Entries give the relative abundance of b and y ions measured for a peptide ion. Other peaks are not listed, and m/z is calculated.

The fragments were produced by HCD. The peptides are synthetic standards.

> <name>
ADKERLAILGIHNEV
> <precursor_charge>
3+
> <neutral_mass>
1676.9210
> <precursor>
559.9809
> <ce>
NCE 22
Mass,INTENSITY,Annotation
118.086,9,y1
187.071,8,b2
247.129,4,y2
300.659,4,b5++
334.672,5,y6++
357.201,7,b6++
361.172,11,y3
391.214,18,y7++
392.719,30,b7++
447.756,4,y8++
449.261,85,b8++
505.803,100,b9++
534.314,18,b10++
590.856,8,b11++
611.315,7,y5
617.867,5,y11++
659.385,36,b12++
668.336,61,y6
682.388,15,y12++
716.407,23,b13++
746.436,14,y13++
780.928,17,b14++
781.420,52,y7
784.431,6,b7
803.949,3,y14++
894.504,7,y8
897.515,12,b8

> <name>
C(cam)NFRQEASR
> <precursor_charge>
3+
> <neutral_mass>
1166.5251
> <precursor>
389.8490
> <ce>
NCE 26
Mass,INTENSITY,Annotation
131.579,1,y2++
167.098,1,y3++
175.119,8,y1
262.151,17,y2
275.081,9,b2
289.629,4,b4++
333.188,30,y3
353.658,2,b5++
373.699,27,y6++
422.149,1,b3
447.233,100,y7++
462.231,14,y4
504.254,86,y8++
578.250,3,b4
590.289,11,y5
706.309,1,b5

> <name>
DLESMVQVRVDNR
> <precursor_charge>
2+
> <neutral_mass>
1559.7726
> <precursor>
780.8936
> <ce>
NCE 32
Mass,INTENSITY,Annotation
175.119,14,y1
229.118,11,b2
289.162,100,y2
358.161,5,b3
404.189,4,y3
445.193,6,b4
493.281,2,y8++
503.257,4,y4
558.801,1,y9++
576.233,2,b5
602.317,21,y10++
659.358,1,y5
666.838,3,y11++
675.302,2,b6
723.380,43,y12++
985.554,1,y8
1058.530,3,b9
1157.598,7,b10
1272.625,62,b11
1386.668,4,b12

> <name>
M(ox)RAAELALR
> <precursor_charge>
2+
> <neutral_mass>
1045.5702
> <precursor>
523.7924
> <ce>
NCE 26
Mass,INTENSITY,Annotation
175.119,100,y1
304.144,6,b2
344.676,5,b6++
359.240,7,y3
450.275,7,y8++
472.324,70,y4
575.261,56,b5
601.367,6,y5
672.404,24,y6
688.345,15,b6
743.441,63,y7
759.382,58,b7
872.466,71,b8

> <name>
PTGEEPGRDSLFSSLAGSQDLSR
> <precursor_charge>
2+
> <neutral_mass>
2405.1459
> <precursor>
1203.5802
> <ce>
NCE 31
Mass,INTENSITY,Annotation
175.119,15,y1
199.108,2,b2
262.151,4,y2
375.235,59,y3
385.172,4,b4
490.262,4,y4
514.214,8,b5
618.321,2,y5
705.353,3,y6
762.374,6,y7
824.390,4,b8
833.411,8,y8
939.417,35,b9
946.977,100,y18++
1011.498,34,y19++
1016.466,5,b20++
1033.527,4,y10
1104.530,9,y21++
1120.559,6,y11
1155.054,6,y22++
1267.628,5,y12
1286.601,3,b12
1380.712,3,y13
1467.744,23,y14
1582.771,6,y15
1644.786,4,b16

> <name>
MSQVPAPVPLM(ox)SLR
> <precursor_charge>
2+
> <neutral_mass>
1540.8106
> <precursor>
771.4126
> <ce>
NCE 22
Mass,INTENSITY,Annotation
175.119,1,y1
219.080,1,b2
288.203,1,y2
347.138,30,b3
375.235,1,y3
446.207,55,b4
464.768,3,y8++
522.270,1,y4
543.260,2,b5
548.813,23,y10++
598.347,5,y11++
614.297,6,b6
662.376,2,y12++
705.892,1,y13++
711.349,1,b7
732.407,11,y6
810.418,6,b8
831.476,1,y7
928.528,12,y8
999.566,3,y9
1020.555,1,b10
1096.618,100,y10
1167.590,1,b11
1195.687,3,y11
1367.706,1,b13

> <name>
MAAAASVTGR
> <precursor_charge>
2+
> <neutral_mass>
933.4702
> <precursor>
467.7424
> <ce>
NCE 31
Mass,INTENSITY,Annotation
175.119,5,y1
203.085,62,b2
232.140,4,y2
260.148,1,y5++
274.122,54,b3
295.666,2,y6++
331.185,1,y7++
333.188,12,y3
345.159,12,b4
366.704,1,y8++
402.222,1,y9++
416.196,2,b5
432.257,15,y4
503.228,1,b6
519.289,59,y5
590.326,81,y6
661.363,64,y7
732.400,100,y8
803.437,38,y9

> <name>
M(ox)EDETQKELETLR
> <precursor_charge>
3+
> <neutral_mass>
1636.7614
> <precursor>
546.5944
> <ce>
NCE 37
Mass,INTENSITY,Annotation
175.119,33,y1
195.129,1,y3++
277.085,8,b2
288.203,10,y2
389.251,48,y3
392.112,7,b3
444.761,12,y7++
508.790,1,y8++
518.293,70,y4
521.155,5,b4
559.314,9,y9++
622.202,3,b5
623.836,8,y10++
631.377,100,y5
681.349,13,y11++
745.870,5,y12++
760.420,100,y6
888.515,43,y7
1016.573,8,y8
1117.621,4,y9

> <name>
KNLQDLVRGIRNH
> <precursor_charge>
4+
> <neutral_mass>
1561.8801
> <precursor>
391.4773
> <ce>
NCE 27
Mass,INTENSITY,Annotation
156.077,22,y1
242.648,1,b4++
243.145,5,b2
270.120,2,y2
284.503,1,y7+++
322.198,66,y8+++
356.229,12,b3
360.540,6,y9+++
376.717,6,y6++
403.227,3,y10+++
426.252,36,y7++
431.930,2,b11+++
440.921,19,y11+++
469.944,15,b12+++
478.936,16,y12+++
482.794,31,y8++
484.288,2,b4
540.307,100,y9++
596.326,33,y5
599.315,14,b5
604.336,87,y10++
660.878,13,y11++

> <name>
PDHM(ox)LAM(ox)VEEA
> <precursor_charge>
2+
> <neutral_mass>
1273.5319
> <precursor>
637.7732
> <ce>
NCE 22
Mass,INTENSITY,Annotation
213.087,1,b2
219.098,11,y2
341.155,1,b6++
348.140,9,y3
350.146,2,b3
414.673,11,b7++
447.209,6,y4
464.207,15,b8++
497.181,2,b4
528.728,57,b9++
593.249,100,b10++
594.244,6,y5
610.265,11,b5
665.281,4,y6
681.302,12,b6
778.365,1,y7
828.338,14,b7
925.401,1,y8
927.406,20,b8
1056.449,26,b9
1185.491,1,b10

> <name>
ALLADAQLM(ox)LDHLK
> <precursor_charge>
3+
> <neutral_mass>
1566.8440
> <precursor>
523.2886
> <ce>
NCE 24
Mass,INTENSITY,Annotation
147.113,2,y1
185.128,35,b2
199.132,1,y3++
260.197,2,y2
298.213,6,b3
313.187,1,y5++
369.250,1,b4
386.705,1,y6++
397.256,2,y3
443.247,1,y7++
484.277,1,b5
507.276,1,y8++
512.283,2,y4
542.795,6,y9++
555.314,1,b6
600.308,19,y10++
625.367,3,y5
635.827,49,y11++
654.834,1,b12++
683.372,4,b7
692.369,100,y12++
748.911,3,y13++
772.402,4,y6
796.456,1,b8
885.486,4,y7
1013.545,1,y8
1084.582,1,y9
1199.609,1,y10
1270.646,1,y11

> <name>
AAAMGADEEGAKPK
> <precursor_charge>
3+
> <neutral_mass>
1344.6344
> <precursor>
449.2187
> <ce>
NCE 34
Mass,INTENSITY,Annotation
143.081,100,b2
147.113,15,y1
214.119,49,b3
244.166,56,y2
372.261,16,y3
437.219,23,y8++
472.738,20,y9++
500.319,55,y5
501.249,51,y10++
566.769,42,y11++
602.287,20,y12++
629.362,29,y6
758.404,22,y7
873.431,45,y8
944.468,15,y9
1001.490,67,y10